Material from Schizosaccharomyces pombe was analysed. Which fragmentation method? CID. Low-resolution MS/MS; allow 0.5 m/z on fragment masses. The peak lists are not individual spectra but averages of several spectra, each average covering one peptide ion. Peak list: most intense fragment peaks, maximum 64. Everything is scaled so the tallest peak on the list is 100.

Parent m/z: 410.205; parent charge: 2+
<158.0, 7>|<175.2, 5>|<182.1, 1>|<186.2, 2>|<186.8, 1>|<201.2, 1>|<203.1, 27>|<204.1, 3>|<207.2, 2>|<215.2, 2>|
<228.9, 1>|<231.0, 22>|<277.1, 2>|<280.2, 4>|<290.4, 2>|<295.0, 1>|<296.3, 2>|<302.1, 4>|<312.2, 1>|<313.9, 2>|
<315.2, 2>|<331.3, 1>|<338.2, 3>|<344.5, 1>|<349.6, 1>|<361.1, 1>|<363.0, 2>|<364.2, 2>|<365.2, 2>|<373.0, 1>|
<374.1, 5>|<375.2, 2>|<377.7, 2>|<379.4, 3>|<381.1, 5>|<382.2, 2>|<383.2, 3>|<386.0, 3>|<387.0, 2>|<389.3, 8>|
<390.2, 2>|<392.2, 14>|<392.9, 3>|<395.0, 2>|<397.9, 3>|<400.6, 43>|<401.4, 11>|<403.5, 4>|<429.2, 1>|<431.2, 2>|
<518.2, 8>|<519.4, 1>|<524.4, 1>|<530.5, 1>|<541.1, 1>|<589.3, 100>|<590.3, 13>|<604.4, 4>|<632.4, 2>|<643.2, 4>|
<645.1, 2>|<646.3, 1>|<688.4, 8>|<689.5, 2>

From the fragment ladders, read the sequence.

The precursor at m/z 410.205 with charge 2+ has a neutral mass of 818.395 Da.

y series | from C-terminus | start H2O + H+ (19.018):
y1 175.2: +156.2 = R
y3 389.3: +214.1 = maybe D + V, or L/I + T; order not shown
y4 518.2: +128.9 = E
y5 589.3: +71.1 = A
y6 688.4: +99.1 = V
From the final y ion to the whole peptide (MH+): 131.0 = M

Series: b; read from: N-terminus; start: a proton (1.007):
b2 231.0: +230.0 = maybe D + D, or E + T, or M + V; order not shown
b3 302.1: +71.1 = A
b4 431.2: +129.1 = E
From the final b ion to the whole peptide (MH+ minus water): 370.2 = a gap of unknown composition

These singly charged ions give only part of the sequence: MVAE<214.1>R.

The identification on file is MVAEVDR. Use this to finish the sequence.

- VD: calculated 214.095, observed 214.1
Peptide mass: 818.396 Da (calculated).

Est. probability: 0.99
Matched peaks: [(589.3, "y5"), (203.1, "a2"), (231.0, "b2"), (590.3, "y5 13C"), (518.2, "y4"), (688.4, "y6"), (389.3, "y3"), (158.0, "y1-NH3"), (175.2, "y1"), (302.1, "b3"), (431.2, "b4"), (689.5, "y6 13C"), (390.2, "y3 13C")]